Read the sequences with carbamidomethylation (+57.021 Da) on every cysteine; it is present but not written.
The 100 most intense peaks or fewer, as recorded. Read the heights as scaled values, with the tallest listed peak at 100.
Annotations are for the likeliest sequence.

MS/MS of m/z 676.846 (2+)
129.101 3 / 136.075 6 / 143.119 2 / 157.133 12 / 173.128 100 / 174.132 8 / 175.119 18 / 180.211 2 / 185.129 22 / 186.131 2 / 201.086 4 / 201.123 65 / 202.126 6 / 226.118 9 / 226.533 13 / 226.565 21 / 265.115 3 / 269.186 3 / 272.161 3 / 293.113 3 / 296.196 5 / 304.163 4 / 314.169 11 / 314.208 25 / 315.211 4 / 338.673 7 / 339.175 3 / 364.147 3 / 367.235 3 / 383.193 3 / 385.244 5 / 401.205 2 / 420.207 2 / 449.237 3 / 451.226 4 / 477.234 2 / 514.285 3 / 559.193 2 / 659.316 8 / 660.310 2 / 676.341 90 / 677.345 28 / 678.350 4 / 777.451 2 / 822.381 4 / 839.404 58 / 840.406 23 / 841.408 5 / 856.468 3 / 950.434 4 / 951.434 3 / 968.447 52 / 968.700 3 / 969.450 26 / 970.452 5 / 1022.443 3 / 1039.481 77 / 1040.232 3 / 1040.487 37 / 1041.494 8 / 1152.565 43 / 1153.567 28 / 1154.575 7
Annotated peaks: y1 +R at 175.119, y2 +E at 304.163, y3 +F at 451.226, y5²⁺ +PQ at 338.673, y6 +Y at 839.404, y6²⁺ at 420.207, y7 +E at 968.447, y8 +A at 1039.481, y9 +L at 1152.565, b2 +SI at 201.123, b3 +L at 314.208, b4 +A at 385.244, b5 +E at 514.285, y5-NH3 at 659.316, y6-NH3 at 822.381, y7-H2O at 950.434, b3-H2O at 296.196, b4-H2O at 367.235, a2 at 173.128, int LA-CO at 157.133, int LA at 185.129, int AE at 201.086, int PQ at 226.118, int EY at 293.113, int LAE at 314.169, int AEY at 364.147, int LAEY at 477.234, immonium Y at 136.075, a2 isotope at 174.132, int LA isotope at 186.131, b2 isotope at 202.126, b3 isotope at 315.211, y5²⁺ isotope at 339.175, y6 isotope at 840.406, y6 2nd isotope at 841.408, y7-H2O isotope at 951.434, y7 isotope at 969.450, y7 2nd isotope at 970.452, y8 isotope at 1040.487, y8 2nd isotope at 1041.494, y9 isotope at 1153.567, y9 2nd isotope at 1154.575
Possible identities: {"SILAEYPQFER": "very strong, 99%"}
PTMs: none; Share of listed intensity explained: 79%; Bond coverage: 8 of 10; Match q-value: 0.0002; From protein: 60S acidic ribosomal protein P0 (FOMPIDRAFT_1025519, S8DY94); Measured neutral mass: 1351.677 Da

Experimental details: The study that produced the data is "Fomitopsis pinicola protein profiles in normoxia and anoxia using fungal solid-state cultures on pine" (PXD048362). The sample derives from Fomitopsis pinicola. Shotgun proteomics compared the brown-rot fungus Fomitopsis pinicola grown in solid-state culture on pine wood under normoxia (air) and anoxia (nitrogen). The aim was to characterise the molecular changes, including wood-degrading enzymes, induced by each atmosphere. Cleavage enzyme: trypsin. MS used: Orbitrap Exploris 480.